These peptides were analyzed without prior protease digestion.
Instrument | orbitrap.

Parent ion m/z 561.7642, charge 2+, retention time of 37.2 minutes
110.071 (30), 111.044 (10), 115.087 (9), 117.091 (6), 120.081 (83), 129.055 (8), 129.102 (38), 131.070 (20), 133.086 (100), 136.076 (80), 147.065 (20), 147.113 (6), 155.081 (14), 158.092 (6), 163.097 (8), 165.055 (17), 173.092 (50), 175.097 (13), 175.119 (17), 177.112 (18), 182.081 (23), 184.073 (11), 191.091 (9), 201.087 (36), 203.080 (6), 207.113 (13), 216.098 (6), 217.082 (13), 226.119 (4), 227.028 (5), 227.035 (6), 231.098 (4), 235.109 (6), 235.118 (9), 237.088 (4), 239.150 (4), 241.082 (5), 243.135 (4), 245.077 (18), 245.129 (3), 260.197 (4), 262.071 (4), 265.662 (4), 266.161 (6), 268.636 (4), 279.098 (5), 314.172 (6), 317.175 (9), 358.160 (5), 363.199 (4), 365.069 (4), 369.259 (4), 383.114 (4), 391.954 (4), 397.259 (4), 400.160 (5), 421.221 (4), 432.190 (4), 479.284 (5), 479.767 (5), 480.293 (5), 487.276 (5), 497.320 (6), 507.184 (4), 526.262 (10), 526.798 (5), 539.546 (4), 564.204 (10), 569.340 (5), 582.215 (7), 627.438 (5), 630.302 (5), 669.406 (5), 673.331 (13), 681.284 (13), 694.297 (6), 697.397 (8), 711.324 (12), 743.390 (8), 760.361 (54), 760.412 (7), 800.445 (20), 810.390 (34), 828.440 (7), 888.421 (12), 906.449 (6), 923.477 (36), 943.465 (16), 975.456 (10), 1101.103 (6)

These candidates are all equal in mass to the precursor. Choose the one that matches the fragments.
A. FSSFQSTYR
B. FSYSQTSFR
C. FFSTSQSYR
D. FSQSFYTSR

D

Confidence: 99%
Ions assigned: 120.081 is imm(F); 136.076 is imm(Y); 760.361 is y6; 175.119 is y1; 673.331 is y5; 207.113 is a2; 888.421 is y7; 975.456 is y8; 526.262 is y4; 235.109 is b2; 158.092 is y1-NH3; 363.199 is y3; 432.190 is b4-H2O
Probably co-isolated: AEIVRQMNY/2 at m/z 562.28, with 182.081 is y1; 201.087 is b2; 314.172 is b3; 569.340 is b5; 697.397 is b6; 711.324 is y5; 810.390 is y6; 828.440 is b7; 923.477 is y7